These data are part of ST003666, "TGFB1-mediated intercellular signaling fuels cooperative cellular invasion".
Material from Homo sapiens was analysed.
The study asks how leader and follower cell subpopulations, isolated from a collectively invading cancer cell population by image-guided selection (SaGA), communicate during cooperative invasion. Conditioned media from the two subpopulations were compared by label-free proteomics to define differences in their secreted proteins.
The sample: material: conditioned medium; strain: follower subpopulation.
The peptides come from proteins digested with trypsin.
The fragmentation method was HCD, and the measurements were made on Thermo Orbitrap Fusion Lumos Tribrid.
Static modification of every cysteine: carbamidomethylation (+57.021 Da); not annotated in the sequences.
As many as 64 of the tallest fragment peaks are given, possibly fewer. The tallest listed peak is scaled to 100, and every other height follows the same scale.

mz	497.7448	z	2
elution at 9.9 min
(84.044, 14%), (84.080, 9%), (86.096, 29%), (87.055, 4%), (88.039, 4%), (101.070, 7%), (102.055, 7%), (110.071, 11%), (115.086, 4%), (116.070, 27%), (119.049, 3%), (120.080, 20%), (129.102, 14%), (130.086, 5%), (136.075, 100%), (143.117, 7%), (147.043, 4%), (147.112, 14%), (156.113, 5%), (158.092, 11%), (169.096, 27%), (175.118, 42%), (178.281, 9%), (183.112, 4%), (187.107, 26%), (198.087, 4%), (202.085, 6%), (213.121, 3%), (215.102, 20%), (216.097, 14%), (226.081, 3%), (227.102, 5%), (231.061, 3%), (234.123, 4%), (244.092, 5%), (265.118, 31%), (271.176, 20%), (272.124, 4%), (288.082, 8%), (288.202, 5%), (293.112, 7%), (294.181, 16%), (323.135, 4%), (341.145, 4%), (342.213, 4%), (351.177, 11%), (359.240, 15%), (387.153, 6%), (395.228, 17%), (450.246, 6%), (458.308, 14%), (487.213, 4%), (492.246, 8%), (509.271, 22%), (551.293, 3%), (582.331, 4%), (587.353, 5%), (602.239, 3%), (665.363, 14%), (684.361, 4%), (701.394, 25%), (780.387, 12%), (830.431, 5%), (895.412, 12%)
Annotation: 147.112 y_1; 294.181 y_2; 395.228 y_3; 509.271 y_4; 665.363 y_6; 780.387 y_7; 895.412 y_8; 215.102 b_2; 387.153 b_4; 129.102 y_1-18; 130.086 y_1-17; 492.246 y_4-17; 187.107 a_2; 272.124 DGV internal; 288.082 DDG internal; 84.080 imm. K-17; 87.055 imm. N; 88.039 imm. D; 120.080 imm. F
Match: VDDGVNTFK - 0.99
Modified residues: none | Backbone bonds with an ion: 8 of 8 | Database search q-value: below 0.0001 | Protein match: T-complex protein 1 subunit theta (CCT8, P50990) | Position in protein: 392-400 | Species: Homo sapiens | Observed mass: 993.475 Da | Order taken from the database: none